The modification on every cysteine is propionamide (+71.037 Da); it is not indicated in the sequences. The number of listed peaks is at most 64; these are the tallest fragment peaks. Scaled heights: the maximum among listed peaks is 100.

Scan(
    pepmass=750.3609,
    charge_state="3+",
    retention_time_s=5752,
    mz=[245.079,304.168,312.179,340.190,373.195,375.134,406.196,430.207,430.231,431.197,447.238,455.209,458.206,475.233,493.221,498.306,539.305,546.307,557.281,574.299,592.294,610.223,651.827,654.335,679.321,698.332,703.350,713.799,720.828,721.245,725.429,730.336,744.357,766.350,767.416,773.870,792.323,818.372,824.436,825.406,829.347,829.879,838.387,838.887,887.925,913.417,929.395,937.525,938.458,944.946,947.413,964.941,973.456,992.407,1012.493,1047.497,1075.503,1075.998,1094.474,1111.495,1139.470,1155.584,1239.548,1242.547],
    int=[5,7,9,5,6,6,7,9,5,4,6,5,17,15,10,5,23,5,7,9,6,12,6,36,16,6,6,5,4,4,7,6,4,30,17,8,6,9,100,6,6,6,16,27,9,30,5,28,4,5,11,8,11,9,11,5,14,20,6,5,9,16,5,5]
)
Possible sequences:
1. VGFGNVEDEFW[Dioxidation]LGLDNIHR (strong)
Mods: dioxidation on W11
Chemical formula: C101H145N27O32
Intensity explained: 65%
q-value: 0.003
Protein's organism: Homo sapiens
Neutral mass: 2248.061 Da
Order not shown by the fragments: N16-I17, H18-R19
Explained peaks: int(ED) 245.079; b3 304.168; y2 312.179; a5 447.238; b5-NH3 458.206; b5 475.233; y4 539.305; a6 546.307; b6-NH3 557.281; b6 574.299; y10^2 651.827; y5 654.335; y17^3 698.332; b7 703.350; parent-H2O^3 744.357; y6 767.416; y12^2 773.870; b8 818.372; y7 824.436; y13-NH3^2 829.879; y13^2 838.387; y13^2+i 838.887; y14^2 887.925; b9-H2O 929.395; y8 937.525; y15^2 944.946; b9 947.413; y16-NH3^2 964.941; y16^2 973.456; y18^2 1075.503; y18^2+i 1075.998; b10 1094.474; y9 1155.584

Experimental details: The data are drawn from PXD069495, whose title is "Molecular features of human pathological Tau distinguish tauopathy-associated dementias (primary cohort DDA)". The sample was taken from Homo sapiens. Sample conditions: material: cerebral cortex; clinical group: chronic traumatic encephalopathy; extract: sarkosyl-insoluble fraction. The enzyme used for digestion was trypsin. Instrument: timsTOF Pro.